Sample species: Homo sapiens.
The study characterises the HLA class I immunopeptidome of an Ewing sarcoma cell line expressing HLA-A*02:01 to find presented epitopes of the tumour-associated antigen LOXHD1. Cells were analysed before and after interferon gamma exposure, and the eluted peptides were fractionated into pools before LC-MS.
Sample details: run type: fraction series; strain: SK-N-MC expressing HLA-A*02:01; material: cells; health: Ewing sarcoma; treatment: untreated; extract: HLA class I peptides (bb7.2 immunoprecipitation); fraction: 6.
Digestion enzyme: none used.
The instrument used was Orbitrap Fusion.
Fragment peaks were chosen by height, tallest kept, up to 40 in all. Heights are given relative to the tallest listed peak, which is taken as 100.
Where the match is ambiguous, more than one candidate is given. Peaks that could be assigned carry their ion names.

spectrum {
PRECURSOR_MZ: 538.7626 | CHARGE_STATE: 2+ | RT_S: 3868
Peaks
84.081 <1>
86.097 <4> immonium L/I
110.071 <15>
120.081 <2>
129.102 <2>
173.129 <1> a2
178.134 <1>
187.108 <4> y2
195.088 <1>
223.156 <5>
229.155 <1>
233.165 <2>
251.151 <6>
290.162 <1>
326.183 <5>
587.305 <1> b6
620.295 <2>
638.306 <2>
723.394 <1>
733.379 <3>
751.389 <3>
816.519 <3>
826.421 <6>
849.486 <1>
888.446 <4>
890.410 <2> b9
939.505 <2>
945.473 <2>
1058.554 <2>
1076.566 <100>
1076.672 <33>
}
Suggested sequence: SLSDALSDTPA
Estimated confidence: 0.60
Other contenders: MGHPPVSPSAP (confidence 0.10); something else (confidence 0.30)
Precursor neutral mass: 1075.511 Da
Probable co-eluting peptide: HLWNSIHGL/2 at m/z 538.79, with b2 = 251.151, y3 = 326.183, b5 = 638.306, b6 = 751.389, y7 = 826.421, b7 = 888.446, y8 = 939.505, b8 = 945.473